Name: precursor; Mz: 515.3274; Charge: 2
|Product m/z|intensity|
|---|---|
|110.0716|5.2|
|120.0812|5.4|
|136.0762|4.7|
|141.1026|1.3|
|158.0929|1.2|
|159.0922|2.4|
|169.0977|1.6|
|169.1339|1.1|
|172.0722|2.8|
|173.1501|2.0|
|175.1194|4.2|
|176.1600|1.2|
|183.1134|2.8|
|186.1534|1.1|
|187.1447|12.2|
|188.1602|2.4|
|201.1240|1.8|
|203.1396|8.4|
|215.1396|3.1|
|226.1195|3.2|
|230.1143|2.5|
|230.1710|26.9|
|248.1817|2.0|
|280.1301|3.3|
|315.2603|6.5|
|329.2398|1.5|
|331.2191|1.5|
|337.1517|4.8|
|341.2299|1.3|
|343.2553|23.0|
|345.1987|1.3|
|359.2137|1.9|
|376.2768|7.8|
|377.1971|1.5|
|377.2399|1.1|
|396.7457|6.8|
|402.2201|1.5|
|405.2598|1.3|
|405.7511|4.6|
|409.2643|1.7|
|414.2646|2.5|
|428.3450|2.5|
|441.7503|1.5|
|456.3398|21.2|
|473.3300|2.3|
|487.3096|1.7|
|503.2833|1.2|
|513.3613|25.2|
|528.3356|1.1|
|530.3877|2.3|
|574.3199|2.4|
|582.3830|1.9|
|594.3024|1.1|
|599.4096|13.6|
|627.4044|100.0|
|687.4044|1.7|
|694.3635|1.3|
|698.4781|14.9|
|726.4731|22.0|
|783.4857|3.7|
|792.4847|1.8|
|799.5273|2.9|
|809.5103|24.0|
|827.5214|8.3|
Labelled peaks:
203.1396  y2
574.3199  y6
687.4044  y7
343.2553  b1
456.3398  b2
513.3613  b3
627.4044  b4
726.4731  b5
827.5214  b6
809.5103  b6-H2O
315.2603  a1
428.3450  a2
599.4096  a4
698.4781  a5
799.5273  a6
172.0722  int GN
183.1134  int VT-H2O
187.1447  int TI-CO
201.1240  int VT
215.1396  int TI
230.1710  tag ion
Candidates, best first:
1. (+229.16)-LLGNVTIA: almost certain, 99%
Modified residues: a TMT 6/10/11-plex tag on the N-terminus
Calculated monoisotopic mass: 1028.6433 Da
Intensity explained: 75%
Observed mass: 1028.640 Da

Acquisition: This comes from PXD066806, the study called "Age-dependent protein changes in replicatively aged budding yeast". Sampled organism(s): Saccharomyces cerevisiae. Sample details: strain: BY4743 (diploid); material: isolated nuclei. The peptides result from digestion with trypsin. MS used: Q Exactive.